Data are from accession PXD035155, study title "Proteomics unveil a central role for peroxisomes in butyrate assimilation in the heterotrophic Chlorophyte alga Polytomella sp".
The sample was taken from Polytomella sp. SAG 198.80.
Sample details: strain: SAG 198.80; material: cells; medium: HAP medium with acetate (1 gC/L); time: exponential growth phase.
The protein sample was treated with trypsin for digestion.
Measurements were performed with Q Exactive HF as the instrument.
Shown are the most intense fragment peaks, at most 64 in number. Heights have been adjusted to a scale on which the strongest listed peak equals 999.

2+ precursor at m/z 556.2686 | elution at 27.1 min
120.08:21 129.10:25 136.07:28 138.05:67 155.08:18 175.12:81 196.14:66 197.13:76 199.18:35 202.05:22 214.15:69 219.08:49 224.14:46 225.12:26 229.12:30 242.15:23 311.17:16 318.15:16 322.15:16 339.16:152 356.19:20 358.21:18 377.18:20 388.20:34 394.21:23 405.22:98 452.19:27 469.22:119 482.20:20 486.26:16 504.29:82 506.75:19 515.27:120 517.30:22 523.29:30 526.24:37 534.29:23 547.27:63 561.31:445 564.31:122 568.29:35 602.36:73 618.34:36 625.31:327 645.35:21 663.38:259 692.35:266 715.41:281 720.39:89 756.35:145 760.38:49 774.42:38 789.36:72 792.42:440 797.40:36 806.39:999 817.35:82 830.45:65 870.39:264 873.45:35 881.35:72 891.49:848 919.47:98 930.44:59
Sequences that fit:
1) QLNMGVFM(ox)R (very strong)
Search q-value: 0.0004 | Source protein: 60S ribosomal protein L7 (PPAR00522_LOCUS6996, A0A7S0YHE6) | Location: 107-115 | Order taken from the database: Q1-L2
Matched peaks: 175.12 -> y1 | 322.15 -> y2 | 469.22 -> y3 | 568.29 -> y4 | 625.31 -> y5 | 756.35 -> y6 | 870.39 -> y7 | 242.15 -> b2 | 356.19 -> b3 | 405.22 -> y3-CH4SO | 452.19 -> y3-NH3 | 504.29 -> y4-CH4SO | 561.31 -> y5-CH4SO | 692.35 -> y6-CH4SO | 806.39 -> y7-CH4SO | 919.47 -> y8-CH4SO | 224.14 -> b2-H2O | 225.12 -> b2-NH3 | 339.16 -> b3-NH3 | 526.24 -> b5-H2O | 214.15 -> a2 | 547.27 -> parent-H2O²⁺ | 120.08 -> F immonium